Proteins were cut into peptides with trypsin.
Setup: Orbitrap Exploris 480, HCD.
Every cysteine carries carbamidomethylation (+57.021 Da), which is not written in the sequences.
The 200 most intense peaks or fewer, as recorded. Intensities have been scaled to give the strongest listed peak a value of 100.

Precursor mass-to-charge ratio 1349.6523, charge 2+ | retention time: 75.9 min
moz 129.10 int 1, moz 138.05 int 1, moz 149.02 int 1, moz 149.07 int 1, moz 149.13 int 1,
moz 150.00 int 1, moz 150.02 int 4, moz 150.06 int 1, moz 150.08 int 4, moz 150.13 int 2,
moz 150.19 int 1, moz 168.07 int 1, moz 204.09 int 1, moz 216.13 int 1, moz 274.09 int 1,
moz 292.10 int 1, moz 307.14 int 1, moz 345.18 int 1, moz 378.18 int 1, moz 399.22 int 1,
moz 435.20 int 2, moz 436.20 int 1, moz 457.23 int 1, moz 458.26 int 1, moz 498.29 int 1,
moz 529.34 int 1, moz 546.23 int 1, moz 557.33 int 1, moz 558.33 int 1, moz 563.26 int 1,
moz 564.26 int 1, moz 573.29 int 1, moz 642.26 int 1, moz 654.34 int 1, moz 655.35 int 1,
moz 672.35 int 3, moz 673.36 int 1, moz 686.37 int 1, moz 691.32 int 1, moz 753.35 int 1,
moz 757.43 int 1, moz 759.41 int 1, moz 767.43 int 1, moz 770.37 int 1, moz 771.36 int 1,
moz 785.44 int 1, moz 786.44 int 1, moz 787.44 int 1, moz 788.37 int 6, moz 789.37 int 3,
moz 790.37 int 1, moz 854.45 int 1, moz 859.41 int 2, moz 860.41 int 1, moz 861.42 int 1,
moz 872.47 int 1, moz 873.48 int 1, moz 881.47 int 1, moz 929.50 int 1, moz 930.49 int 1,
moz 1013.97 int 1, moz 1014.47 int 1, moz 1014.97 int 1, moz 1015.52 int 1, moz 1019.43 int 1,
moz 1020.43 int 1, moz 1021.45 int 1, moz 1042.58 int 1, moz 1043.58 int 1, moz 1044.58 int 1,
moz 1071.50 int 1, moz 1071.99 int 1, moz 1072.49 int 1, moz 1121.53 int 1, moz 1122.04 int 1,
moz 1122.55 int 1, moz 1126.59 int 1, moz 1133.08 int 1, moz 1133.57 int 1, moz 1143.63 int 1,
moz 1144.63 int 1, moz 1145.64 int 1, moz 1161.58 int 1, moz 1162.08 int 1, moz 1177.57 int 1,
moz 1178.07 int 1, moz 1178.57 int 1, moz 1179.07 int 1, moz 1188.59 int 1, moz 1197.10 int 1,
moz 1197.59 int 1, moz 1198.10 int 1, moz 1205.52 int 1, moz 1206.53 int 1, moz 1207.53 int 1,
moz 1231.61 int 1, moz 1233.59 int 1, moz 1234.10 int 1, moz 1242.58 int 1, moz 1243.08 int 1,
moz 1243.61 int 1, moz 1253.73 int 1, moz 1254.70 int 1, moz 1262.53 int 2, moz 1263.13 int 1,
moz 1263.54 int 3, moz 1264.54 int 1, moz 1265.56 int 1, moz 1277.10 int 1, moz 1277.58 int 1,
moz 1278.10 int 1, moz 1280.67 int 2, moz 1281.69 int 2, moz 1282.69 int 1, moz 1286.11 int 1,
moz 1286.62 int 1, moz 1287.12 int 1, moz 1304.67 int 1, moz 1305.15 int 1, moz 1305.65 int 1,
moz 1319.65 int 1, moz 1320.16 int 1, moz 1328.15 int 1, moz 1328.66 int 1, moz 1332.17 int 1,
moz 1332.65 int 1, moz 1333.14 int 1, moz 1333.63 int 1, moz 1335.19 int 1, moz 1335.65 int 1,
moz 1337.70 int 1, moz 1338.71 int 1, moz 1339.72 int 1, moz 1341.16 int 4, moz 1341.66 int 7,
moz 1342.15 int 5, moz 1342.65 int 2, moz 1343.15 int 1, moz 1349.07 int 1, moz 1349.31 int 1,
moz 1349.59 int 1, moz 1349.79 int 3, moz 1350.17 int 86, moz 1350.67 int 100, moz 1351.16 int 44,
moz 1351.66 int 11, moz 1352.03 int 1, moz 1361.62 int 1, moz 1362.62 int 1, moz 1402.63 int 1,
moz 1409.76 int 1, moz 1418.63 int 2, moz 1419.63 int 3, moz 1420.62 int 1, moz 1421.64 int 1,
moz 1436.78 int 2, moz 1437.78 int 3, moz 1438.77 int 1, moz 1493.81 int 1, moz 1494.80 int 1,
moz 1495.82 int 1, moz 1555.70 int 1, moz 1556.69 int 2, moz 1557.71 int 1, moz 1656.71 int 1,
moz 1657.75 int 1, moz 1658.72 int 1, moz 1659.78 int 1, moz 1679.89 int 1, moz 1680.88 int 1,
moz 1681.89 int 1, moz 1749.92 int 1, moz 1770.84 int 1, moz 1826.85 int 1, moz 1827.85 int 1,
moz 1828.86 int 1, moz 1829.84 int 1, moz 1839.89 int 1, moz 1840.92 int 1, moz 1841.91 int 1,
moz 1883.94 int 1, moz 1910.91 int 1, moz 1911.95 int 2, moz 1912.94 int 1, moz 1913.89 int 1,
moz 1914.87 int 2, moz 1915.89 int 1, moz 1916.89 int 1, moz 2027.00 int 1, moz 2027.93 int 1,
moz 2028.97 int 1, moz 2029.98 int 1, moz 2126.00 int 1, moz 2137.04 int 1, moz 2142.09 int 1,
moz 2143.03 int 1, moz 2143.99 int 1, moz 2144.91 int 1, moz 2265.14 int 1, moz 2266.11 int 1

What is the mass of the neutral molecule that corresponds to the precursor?
2697.290 Da, which is the difference m/z − 1.00728 multiplied by 2.

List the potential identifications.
{"SKEIVDISGLTHGVGWCAPQQGACK": 0.99}

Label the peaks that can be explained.
1341.66 precursor-NH3++ isotope | 788.37 y7+ | 1342.15 precursor-NH3++ 2nd isotope | 1341.16 precursor-NH3++ | 789.37 y7+ isotope | 672.35 b6+ | 1263.54 y11+ isotope | 1437.78 b14+ isotope | 1419.63 y13+ isotope | 1262.53 y11+ | 435.20 y4+ | 1436.78 b14+ | 859.41 y8+ | 1418.63 y13+ | 1281.69 b12+ isotope | 1556.69 y14+ isotope | 1342.65 precursor-NH3++ 3rd isotope | 1280.67 b12+ | 785.44 b7+ | 1019.43 y9+ | 1042.58 b10+ | 673.36 b6+ isotope | 307.14 y2+ | 860.41 y8+ isotope | 1144.63 b11+ isotope | 1264.54 y11+ 2nd isotope | 1913.89 y18+ | 872.47 b8+ | 563.26 y5+ | 557.33 b5+ | 1143.63 b11+ | 1555.70 y14+ | 1043.58 b10+ isotope | 1020.43 y9+ isotope | 786.44 b7+ isotope | 1910.91 b18+ | 790.37 y7+ 2nd isotope | 1557.71 y14+ 2nd isotope | 1656.71 y15+ | 436.20 y4+ isotope | 458.26 b4+ | 1205.52 y10+ | 1338.71 b13+ isotope | 1494.80 b15+ isotope | 873.48 b8+ isotope | 1826.85 y17+ | 345.18 b3+ | 1493.81 b15+ | 1282.69 b12+ 2nd isotope | 546.23 y5-NH3+ | 929.50 b9+ | 1679.89 b16+ | 861.42 y8+ 2nd isotope | 654.34 b6-H2O+ | 1337.70 b13+ | 558.33 b5+ isotope | 129.10 y1-H2O+ | 2027.00 y19+ | 378.18 y3+ | 771.36 y7-NH3+ | 1044.58 b10+ 2nd isotope | 216.13 b2+ | 787.44 b7+ 2nd isotope | 564.26 y5+ isotope | 1839.89 b17+ | 1071.50 y20++ | 1126.59 b11-NH3+ | 1361.62 y12+ | 767.43 b7-H2O+ | 1495.82 b15+ 2nd isotope | 1013.97 y19++ | 1233.59 y23-NH3++ | 642.26 int. PQQGAC | 691.32 y6+ | 854.45 b8-H2O+ | 1339.72 b13+ 2nd isotope | 1177.57 y22++ | 655.35 b6-H2O+ isotope